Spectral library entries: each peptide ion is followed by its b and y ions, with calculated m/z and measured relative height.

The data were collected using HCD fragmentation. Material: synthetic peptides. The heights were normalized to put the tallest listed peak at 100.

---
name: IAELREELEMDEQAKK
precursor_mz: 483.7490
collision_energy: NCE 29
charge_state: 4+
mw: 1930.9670
peaks:
- {mz: 147.113, intensity: 12, ann: "y1"}
- {mz: 185.128, intensity: 17, ann: "b2"}
- {mz: 275.208, intensity: 6, ann: "y2"}
- {mz: 302.177, intensity: 5, ann: "y5++"}
- {mz: 314.171, intensity: 3, ann: "b3"}
- {mz: 346.245, intensity: 8, ann: "y3"}
- {mz: 359.690, intensity: 4, ann: "y6++"}
- {mz: 421.224, intensity: 2, ann: "b7++"}
- {mz: 425.210, intensity: 18, ann: "y7++"}
- {mz: 474.303, intensity: 7, ann: "y4"}
- {mz: 489.732, intensity: 4, ann: "y8++"}
- {mz: 540.275, intensity: 17, ann: "y13+++"}
- {mz: 546.274, intensity: 4, ann: "y9++"}
- {mz: 583.289, intensity: 41, ann: "y14+++"}
- {mz: 603.346, intensity: 13, ann: "y5"}
- {mz: 606.968, intensity: 100, ann: "y15+++"}
- {mz: 718.373, intensity: 35, ann: "y6"}
- {mz: 753.367, intensity: 4, ann: "y12++"}
- {mz: 809.909, intensity: 14, ann: "y13++"}
- {mz: 841.441, intensity: 22, ann: "b7"}
- {mz: 849.413, intensity: 31, ann: "y7"}
- {mz: 874.430, intensity: 4, ann: "y14++"}
- {mz: 954.525, intensity: 2, ann: "b8"}
- {mz: 978.456, intensity: 13, ann: "y8"}
- {mz: 1083.568, intensity: 1, ann: "b9"}
- {mz: 1091.540, intensity: 1, ann: "y9"}

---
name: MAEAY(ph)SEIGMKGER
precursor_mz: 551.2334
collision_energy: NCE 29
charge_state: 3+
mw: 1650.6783
peaks:
- {mz: 175.119, intensity: 23, ann: "y1"}
- {mz: 203.085, intensity: 46, ann: "b2"}
- {mz: 332.127, intensity: 17, ann: "b3"}
- {mz: 339.174, intensity: 14, ann: "y6++"}
- {mz: 361.183, intensity: 26, ann: "y3"}
- {mz: 395.716, intensity: 15, ann: "y7++"}
- {mz: 460.237, intensity: 7, ann: "y8++"}
- {mz: 489.278, intensity: 21, ann: "y4"}
- {mz: 503.753, intensity: 17, ann: "y9++"}
- {mz: 620.318, intensity: 10, ann: "y5"}
- {mz: 625.268, intensity: 43, ann: "y10++"}
- {mz: 660.786, intensity: 98, ann: "y11++"}
- {mz: 677.340, intensity: 72, ann: "y6"}
- {mz: 725.308, intensity: 52, ann: "y12++"}
- {mz: 760.826, intensity: 100, ann: "y13++"}
- {mz: 790.424, intensity: 22, ann: "y7"}
- {mz: 919.467, intensity: 13, ann: "y8"}
- {mz: 1006.499, intensity: 19, ann: "y9"}

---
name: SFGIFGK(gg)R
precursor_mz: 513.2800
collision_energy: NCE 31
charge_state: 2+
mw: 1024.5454
peaks:
- {mz: 175.119, intensity: 6, ann: "y1"}
- {mz: 235.108, intensity: 22, ann: "b2"}
- {mz: 292.129, intensity: 41, ann: "b3"}
- {mz: 311.177, intensity: 3, ann: "y4++"}
- {mz: 405.213, intensity: 2, ann: "b4"}
- {mz: 417.257, intensity: 4, ann: "y2"}
- {mz: 474.278, intensity: 30, ann: "y3"}
- {mz: 621.347, intensity: 100, ann: "y4"}
- {mz: 734.431, intensity: 10, ann: "y5"}
- {mz: 791.452, intensity: 82, ann: "y6"}

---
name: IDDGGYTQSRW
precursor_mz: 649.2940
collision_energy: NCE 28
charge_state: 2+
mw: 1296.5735
peaks:
- {mz: 205.097, intensity: 8, ann: "y1"}
- {mz: 229.118, intensity: 73, ann: "b2"}
- {mz: 339.172, intensity: 1, ann: "y5++"}
- {mz: 344.145, intensity: 28, ann: "b3"}
- {mz: 361.198, intensity: 12, ann: "y2"}
- {mz: 401.167, intensity: 6, ann: "b4"}
- {mz: 420.704, intensity: 2, ann: "y6++"}
- {mz: 448.230, intensity: 42, ann: "y3"}
- {mz: 458.188, intensity: 7, ann: "b5"}
- {mz: 477.725, intensity: 1, ann: "y8++"}
- {mz: 535.239, intensity: 4, ann: "y9++"}
- {mz: 547.249, intensity: 4, ann: "b10++"}
- {mz: 576.289, intensity: 36, ann: "y4"}
- {mz: 592.752, intensity: 3, ann: "y10++"}
- {mz: 621.251, intensity: 6, ann: "b6"}
- {mz: 677.337, intensity: 100, ann: "y5"}
- {mz: 722.299, intensity: 2, ann: "b7"}
- {mz: 840.400, intensity: 35, ann: "y6"}
- {mz: 850.358, intensity: 1, ann: "b8"}
- {mz: 897.421, intensity: 34, ann: "y7"}
- {mz: 954.443, intensity: 53, ann: "y8"}
- {mz: 1069.470, intensity: 90, ann: "y9"}
- {mz: 1093.491, intensity: 7, ann: "b10"}
- {mz: 1184.497, intensity: 73, ann: "y10"}

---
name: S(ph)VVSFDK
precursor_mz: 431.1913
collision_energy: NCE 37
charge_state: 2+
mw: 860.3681
peaks:
- {mz: 147.113, intensity: 49, ann: "y1"}
- {mz: 262.140, intensity: 91, ann: "y2"}
- {mz: 267.074, intensity: 2, ann: "b2"}
- {mz: 366.142, intensity: 1, ann: "b3"}
- {mz: 409.208, intensity: 44, ann: "y3"}
- {mz: 496.240, intensity: 100, ann: "y4"}
- {mz: 595.309, intensity: 71, ann: "y5"}
- {mz: 694.377, intensity: 5, ann: "y6"}

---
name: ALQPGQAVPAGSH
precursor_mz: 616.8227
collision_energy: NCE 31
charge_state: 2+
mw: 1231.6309
peaks:
- {mz: 156.077, intensity: 10, ann: "y1"}
- {mz: 185.128, intensity: 20, ann: "b2"}
- {mz: 243.109, intensity: 2, ann: "y2"}
- {mz: 300.130, intensity: 4, ann: "y3"}
- {mz: 313.187, intensity: 15, ann: "b3"}
- {mz: 371.167, intensity: 2, ann: "y4"}
- {mz: 383.696, intensity: 2, ann: "y8++"}
- {mz: 460.733, intensity: 17, ann: "y10++"}
- {mz: 468.220, intensity: 100, ann: "y5"}
- {mz: 524.762, intensity: 2, ann: "y11++"}
- {mz: 567.289, intensity: 11, ann: "y6"}
- {mz: 581.304, intensity: 2, ann: "y12++"}
- {mz: 595.320, intensity: 1, ann: "b6"}
- {mz: 638.326, intensity: 11, ann: "y7"}
- {mz: 766.384, intensity: 4, ann: "y8"}
- {mz: 823.406, intensity: 7, ann: "y9"}
- {mz: 920.458, intensity: 61, ann: "y10"}

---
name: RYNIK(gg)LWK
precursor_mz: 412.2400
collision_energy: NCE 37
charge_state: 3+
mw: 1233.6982
peaks:
- {mz: 147.113, intensity: 54, ann: "y1"}
- {mz: 217.611, intensity: 2, ann: "b3++"}
- {mz: 320.172, intensity: 23, ann: "b2"}
- {mz: 333.192, intensity: 72, ann: "y2"}
- {mz: 434.215, intensity: 100, ann: "b3"}
- {mz: 446.276, intensity: 29, ann: "y3"}
- {mz: 547.299, intensity: 41, ann: "b4"}
- {mz: 688.414, intensity: 11, ann: "y4"}
- {mz: 789.437, intensity: 7, ann: "b5"}

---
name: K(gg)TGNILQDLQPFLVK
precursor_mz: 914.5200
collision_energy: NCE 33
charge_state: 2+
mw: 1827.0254
peaks:
- {mz: 147.113, intensity: 11, ann: "y1"}
- {mz: 246.181, intensity: 17, ann: "y2"}
- {mz: 344.193, intensity: 15, ann: "b2"}
- {mz: 359.265, intensity: 13, ann: "y3"}
- {mz: 401.214, intensity: 8, ann: "b3"}
- {mz: 492.759, intensity: 2, ann: "b8++"}
- {mz: 506.334, intensity: 4, ann: "y4"}
- {mz: 515.257, intensity: 12, ann: "b4"}
- {mz: 603.386, intensity: 100, ann: "y5"}
- {mz: 613.330, intensity: 3, ann: "b10++"}
- {mz: 628.341, intensity: 28, ann: "b5"}
- {mz: 661.857, intensity: 1, ann: "b11++"}
- {mz: 714.417, intensity: 13, ann: "y12++"}
- {mz: 731.445, intensity: 8, ann: "y6"}
- {mz: 735.391, intensity: 2, ann: "b12++"}
- {mz: 741.425, intensity: 15, ann: "b6"}
- {mz: 793.451, intensity: 1, ann: "y14++"}
- {mz: 841.467, intensity: 1, ann: "b14++"}
- {mz: 844.529, intensity: 16, ann: "y7"}
- {mz: 869.484, intensity: 6, ann: "b7"}
- {mz: 959.556, intensity: 23, ann: "y8"}
- {mz: 984.511, intensity: 8, ann: "b8"}
- {mz: 1087.615, intensity: 24, ann: "y9"}
- {mz: 1097.595, intensity: 8, ann: "b9"}
- {mz: 1200.699, intensity: 42, ann: "y10"}
- {mz: 1225.654, intensity: 18, ann: "b10"}
- {mz: 1313.783, intensity: 11, ann: "y11"}
- {mz: 1427.826, intensity: 4, ann: "y12"}
- {mz: 1469.775, intensity: 2, ann: "b12"}
- {mz: 1484.847, intensity: 21, ann: "y13"}
- {mz: 1582.859, intensity: 2, ann: "b13"}
- {mz: 1585.895, intensity: 8, ann: "y14"}
- {mz: 1681.927, intensity: 1, ann: "b14"}

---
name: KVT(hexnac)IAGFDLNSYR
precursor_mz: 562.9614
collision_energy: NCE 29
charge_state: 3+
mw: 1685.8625
peaks:
- {mz: 175.119, intensity: 10, ann: "y1"}
- {mz: 228.171, intensity: 25, ann: "b2"}
- {mz: 326.674, intensity: 5, ann: "y5++"}
- {mz: 338.182, intensity: 8, ann: "y2"}
- {mz: 425.214, intensity: 28, ann: "y3"}
- {mz: 521.751, intensity: 2, ann: "y9++"}
- {mz: 539.257, intensity: 74, ann: "y4"}
- {mz: 652.341, intensity: 53, ann: "y5"}
- {mz: 767.368, intensity: 44, ann: "y6"}
- {mz: 773.440, intensity: 2, ann: "b6"}
- {mz: 914.437, intensity: 17, ann: "y7"}
- {mz: 971.458, intensity: 100, ann: "y8"}
- {mz: 1035.536, intensity: 14, ann: "b8"}
- {mz: 1042.495, intensity: 97, ann: "y9"}
- {mz: 1155.579, intensity: 33, ann: "y10"}

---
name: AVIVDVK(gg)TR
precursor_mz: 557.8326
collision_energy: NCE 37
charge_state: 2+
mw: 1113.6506
peaks:
- {mz: 171.113, intensity: 37, ann: "b2"}
- {mz: 175.119, intensity: 10, ann: "y1"}
- {mz: 276.167, intensity: 7, ann: "y2"}
- {mz: 284.197, intensity: 17, ann: "b3"}
- {mz: 309.190, intensity: 2, ann: "y4++"}
- {mz: 416.238, intensity: 1, ann: "y6++"}
- {mz: 498.292, intensity: 1, ann: "b5"}
- {mz: 518.305, intensity: 17, ann: "y3"}
- {mz: 617.373, intensity: 49, ann: "y4"}
- {mz: 732.400, intensity: 100, ann: "y5"}
- {mz: 831.468, intensity: 91, ann: "y6"}
- {mz: 944.552, intensity: 46, ann: "y7"}

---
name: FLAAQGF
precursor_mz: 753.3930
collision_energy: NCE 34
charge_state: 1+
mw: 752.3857
peaks:
- {mz: 166.086, intensity: 24, ann: "y1"}
- {mz: 223.108, intensity: 8, ann: "y2"}
- {mz: 261.160, intensity: 66, ann: "b2"}
- {mz: 332.197, intensity: 100, ann: "b3"}
- {mz: 351.166, intensity: 28, ann: "y3"}
- {mz: 403.234, intensity: 36, ann: "b4"}
- {mz: 422.203, intensity: 9, ann: "y4"}
- {mz: 493.241, intensity: 7, ann: "y5"}
- {mz: 531.293, intensity: 15, ann: "b5"}

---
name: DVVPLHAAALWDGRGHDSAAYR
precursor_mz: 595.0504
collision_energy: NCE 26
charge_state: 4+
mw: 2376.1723
peaks:
- {mz: 175.119, intensity: 3, ann: "y1"}
- {mz: 215.103, intensity: 45, ann: "b2"}
- {mz: 314.171, intensity: 9, ann: "b3"}
- {mz: 464.213, intensity: 4, ann: "y12+++"}
- {mz: 480.257, intensity: 3, ann: "y4"}
- {mz: 501.908, intensity: 1, ann: "y13+++"}
- {mz: 516.752, intensity: 18, ann: "y9++"}
- {mz: 545.263, intensity: 11, ann: "y10++"}
- {mz: 567.289, intensity: 3, ann: "y5"}
- {mz: 572.945, intensity: 3, ann: "y16+++"}
- {mz: 602.776, intensity: 11, ann: "y11++"}
- {mz: 604.304, intensity: 3, ann: "b17+++"}
- {mz: 618.631, intensity: 17, ann: "y17+++"}
- {mz: 656.326, intensity: 3, ann: "y18+++"}
- {mz: 656.994, intensity: 7, ann: "b19+++"}
- {mz: 688.677, intensity: 100, ann: "y19+++"}
- {mz: 695.816, intensity: 17, ann: "y12++"}
- {mz: 721.700, intensity: 82, ann: "y20+++"}
- {mz: 732.404, intensity: 1, ann: "b7"}
- {mz: 752.358, intensity: 5, ann: "y13++"}
- {mz: 754.722, intensity: 1, ann: "y21+++"}
- {mz: 787.877, intensity: 5, ann: "y14++"}
- {mz: 803.441, intensity: 1, ann: "b8"}
- {mz: 823.395, intensity: 7, ann: "y15++"}
- {mz: 858.914, intensity: 11, ann: "y16++"}
- {mz: 874.478, intensity: 5, ann: "b9"}
- {mz: 927.443, intensity: 7, ann: "y17++"}
- {mz: 987.562, intensity: 1, ann: "b10"}